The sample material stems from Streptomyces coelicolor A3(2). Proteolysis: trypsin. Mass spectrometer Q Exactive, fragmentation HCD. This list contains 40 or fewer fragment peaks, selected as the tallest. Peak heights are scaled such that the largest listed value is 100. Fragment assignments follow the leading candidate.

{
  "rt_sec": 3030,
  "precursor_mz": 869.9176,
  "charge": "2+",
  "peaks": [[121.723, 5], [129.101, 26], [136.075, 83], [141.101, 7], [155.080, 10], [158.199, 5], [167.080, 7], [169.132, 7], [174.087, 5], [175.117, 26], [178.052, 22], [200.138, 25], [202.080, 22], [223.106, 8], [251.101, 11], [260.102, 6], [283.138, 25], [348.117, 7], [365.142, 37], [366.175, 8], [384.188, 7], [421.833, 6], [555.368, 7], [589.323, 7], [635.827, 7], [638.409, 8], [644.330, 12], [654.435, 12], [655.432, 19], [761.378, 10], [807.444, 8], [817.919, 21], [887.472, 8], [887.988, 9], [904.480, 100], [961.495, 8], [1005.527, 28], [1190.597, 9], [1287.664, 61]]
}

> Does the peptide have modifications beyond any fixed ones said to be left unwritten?
No, nothing to report.

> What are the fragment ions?
136.075  imm(Y)
155.080  PG internal
174.087  a2
175.117  y1
202.080  b2
223.106  SY-28 internal
251.101  SY internal
283.138  PGQ internal
348.117  b3-17
365.142  b3
589.323  y5
644.330  y12(2+)
904.480  y8
1005.527  y9
1190.597  y11
1287.664  y12

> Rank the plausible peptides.
NSYSPGQTPAFELTAR (almost certain)

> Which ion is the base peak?
Ion y8 is the peak at m/z 904.480: the last 8 residues (PAFELTAR), charge 1+.

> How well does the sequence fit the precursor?
Taking 869.9234 as the calculated m/z, the error equals -6.6 ppm.

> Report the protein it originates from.
Uncharacterized protein (SCO3353, Q9X8L7), residues 10 to 25.

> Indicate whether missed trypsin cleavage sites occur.
No, none.